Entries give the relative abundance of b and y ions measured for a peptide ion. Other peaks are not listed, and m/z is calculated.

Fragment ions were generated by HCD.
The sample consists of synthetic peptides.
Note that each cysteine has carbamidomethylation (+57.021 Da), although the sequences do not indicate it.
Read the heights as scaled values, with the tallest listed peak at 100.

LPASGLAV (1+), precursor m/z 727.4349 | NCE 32
189.12/12 y2,
211.14/29 b2,
282.18/24 b3,
369.21/19 b4,
426.23/100 b5,
446.26/6 y5,
539.32/40 b6,
610.36/32 b7,
614.35/34 y7

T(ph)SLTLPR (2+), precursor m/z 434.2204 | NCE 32
175.12/4 y1,
272.17/13 y2,
300.20/1 y5++,
486.30/100 y4,
599.39/18 y5,
686.42/33 y6

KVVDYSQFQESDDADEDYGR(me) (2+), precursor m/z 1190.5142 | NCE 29
189.13/7 y1,
246.16/11 y2,
327.24/29 b3,
409.22/100 y3,
442.27/68 b4,
524.25/11 y4,
605.33/29 b5,
653.29/52 y5,
768.32/10 y6,
820.42/28 b7,
839.35/57 y7,
954.38/38 y8,
967.49/23 b8,
1069.41/23 y9,
1095.55/29 b9,
1156.44/61 y10,
1285.48/37 y11,
1413.54/36 y12,
1541.68/10 b13,
1560.61/29 y13

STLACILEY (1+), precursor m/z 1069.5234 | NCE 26
302.17/8 b3,
311.12/6 y2,
373.21/32 b4,
533.24/67 b5,
537.29/38 y4,
646.32/100 b6,
697.32/22 y5,
759.41/60 b7,
768.36/6 y6,
881.44/6 y7,
888.45/73 b8